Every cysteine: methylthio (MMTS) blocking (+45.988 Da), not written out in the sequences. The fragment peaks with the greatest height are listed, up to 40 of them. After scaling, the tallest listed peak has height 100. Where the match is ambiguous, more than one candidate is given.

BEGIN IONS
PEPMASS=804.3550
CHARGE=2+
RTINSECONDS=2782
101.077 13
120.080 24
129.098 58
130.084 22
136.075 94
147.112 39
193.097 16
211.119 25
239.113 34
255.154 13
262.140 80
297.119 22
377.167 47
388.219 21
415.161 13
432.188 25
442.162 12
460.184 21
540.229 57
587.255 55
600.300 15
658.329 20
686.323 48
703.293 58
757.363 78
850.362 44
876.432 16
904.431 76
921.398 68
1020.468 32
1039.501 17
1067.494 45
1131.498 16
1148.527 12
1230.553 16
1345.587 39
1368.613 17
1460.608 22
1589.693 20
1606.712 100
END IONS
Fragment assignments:
120.080 → imm(F)
136.075 → imm(Y)
147.112 → y1
262.140 → y2
297.119 → b3
377.167 → y3
432.188 → a4
442.162 → internal YYD
460.184 → b4
540.229 → y4
703.293 → y5
850.362 → y6
921.398 → y7
1020.468 → y8
1131.498 → y9-NH3
1148.527 → y9
1368.613 → y11
First choice: (-17.03)-QQGYQVAFYYDDK - 99%
Elemental formula: C75H98N16O24 | Intensity explained: 46% | Bonds covered: 11 of 12 | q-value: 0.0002 | Precursor neutral mass: 1606.695 Da | Order not fixed by the main ion series: Q1-Q2

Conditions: The biological source of the sample is Acipenser baerii. Digestion protease: trypsin. The instrument was Orbitrap Exploris 480.